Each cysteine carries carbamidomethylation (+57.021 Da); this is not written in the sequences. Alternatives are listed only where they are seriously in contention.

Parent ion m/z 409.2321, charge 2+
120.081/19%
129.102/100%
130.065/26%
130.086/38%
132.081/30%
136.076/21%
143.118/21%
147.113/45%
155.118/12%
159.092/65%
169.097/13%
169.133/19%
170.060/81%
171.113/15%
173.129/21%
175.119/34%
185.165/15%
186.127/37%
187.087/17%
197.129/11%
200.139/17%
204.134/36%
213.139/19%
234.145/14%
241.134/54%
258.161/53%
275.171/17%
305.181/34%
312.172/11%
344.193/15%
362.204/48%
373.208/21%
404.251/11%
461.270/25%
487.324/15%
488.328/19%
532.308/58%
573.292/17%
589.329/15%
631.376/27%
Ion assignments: 129.102 (y1-H2O) | 130.086 (y1-NH3) | 147.113 (y1) | 159.092 (imm. W) | 204.134 (y2) | 258.161 (a2) | 305.181 (y3) | 344.193 (y4-H2O) | 362.204 (y4) | 461.270 (y5) | 532.308 (y6) | 631.376 (y7)
Possible peptides:
1) WVAVGTGK (prob. 99%)
Formula: C38H60N10O10
Precursor mass error: +0.3 ppm
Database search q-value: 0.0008
Observed mass: 816.450 Da
Order taken from the database: none

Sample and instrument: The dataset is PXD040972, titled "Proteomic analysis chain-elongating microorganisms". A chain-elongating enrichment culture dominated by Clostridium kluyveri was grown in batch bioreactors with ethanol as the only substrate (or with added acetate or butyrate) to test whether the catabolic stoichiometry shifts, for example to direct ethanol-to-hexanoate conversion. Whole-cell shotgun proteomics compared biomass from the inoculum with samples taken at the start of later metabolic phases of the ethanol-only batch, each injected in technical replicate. The sample: organism: Clostridium kluyveri-dominated enrichment culture; material: cell pellet; medium: mineral medium. Digestion was done with trypsin. Measured on Q Exactive (HCD).